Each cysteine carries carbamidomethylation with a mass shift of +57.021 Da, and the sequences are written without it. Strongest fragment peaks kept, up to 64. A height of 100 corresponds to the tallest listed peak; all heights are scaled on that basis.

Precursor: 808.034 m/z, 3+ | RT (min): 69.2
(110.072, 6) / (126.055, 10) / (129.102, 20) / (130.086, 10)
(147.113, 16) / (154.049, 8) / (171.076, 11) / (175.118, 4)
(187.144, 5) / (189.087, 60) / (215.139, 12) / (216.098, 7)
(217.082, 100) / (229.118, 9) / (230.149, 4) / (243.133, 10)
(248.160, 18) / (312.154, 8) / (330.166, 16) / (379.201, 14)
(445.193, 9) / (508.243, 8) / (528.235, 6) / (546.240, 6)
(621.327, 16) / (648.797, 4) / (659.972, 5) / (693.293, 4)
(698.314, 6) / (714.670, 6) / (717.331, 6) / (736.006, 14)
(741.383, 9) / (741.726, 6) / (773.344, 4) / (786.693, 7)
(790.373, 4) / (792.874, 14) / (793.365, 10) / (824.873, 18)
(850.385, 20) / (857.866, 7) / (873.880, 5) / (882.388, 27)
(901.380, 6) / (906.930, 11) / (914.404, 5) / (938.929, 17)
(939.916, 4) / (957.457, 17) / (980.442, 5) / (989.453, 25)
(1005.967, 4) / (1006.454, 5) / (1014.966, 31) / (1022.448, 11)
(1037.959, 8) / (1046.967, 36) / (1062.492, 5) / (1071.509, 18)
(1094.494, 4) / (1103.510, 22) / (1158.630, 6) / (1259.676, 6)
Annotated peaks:
- 147.113: y1 +K
- 248.160: y2 +T
- 379.201: y3 +M
- 508.243: y4 +E
- 621.327: y5 +I
- 648.797: y10++
- 717.331: y11++ +H
- 824.873: y13++ +SQ
- 882.388: y14++ +D
- 938.929: y15++ +I
- 1046.967: y17++ +DT
- 698.314: y17+++
- 1103.510: y18++ +L
- 736.006: y18+++
- 217.082: b2 +SE
- 330.166: b3 +L
- 445.193: b4 +D
- 546.240: b5 +T
- 901.380: b15++
- 1022.448: b17++ +IE
- 129.102: y1-H2O
- 130.086: y1-NH3
- 230.149: y2-H2O
- 792.874: y13-CH4SO++
- 850.385: y14-CH4SO++
- 873.880: y14-NH3++
- 906.930: y15-CH4SO++
- 980.442: y16-H2O++
- 1014.966: y17-CH4SO++
- 1037.959: y17-H2O++
- 1071.509: y18-CH4SO++
- 1094.494: y18-H2O++
- 312.154: b3-H2O
- 189.087: a2
- 187.144: int. TI-CO
- 215.139: int. TI
- 216.098: int. SQ
- 229.118: int. LD
- 243.133: int. EL
- 110.072: Imm-H
Suggested sequence: SELDTIDSQHRM(+15.99)QEDIEMTK (prob. 0.99)
Modified residues: oxidation on M12
Formula: C97H160N28O40S2
Monoisotopic mass: 2421.0788 Da
Bond coverage: 13 of 19
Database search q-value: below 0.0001
Precursor neutral mass: 2421.080 Da
Stretches of unproven order: S1-E2, S8-Q9, R11-D15

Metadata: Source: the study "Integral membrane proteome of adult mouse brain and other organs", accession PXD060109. The sample analysed here came from Mus musculus. Recorded for this sample: genotype: wild type; material: forebrain; extract: integral membrane fraction (carbonate-extracted); time: adult. The proteins were cleaved with trypsin.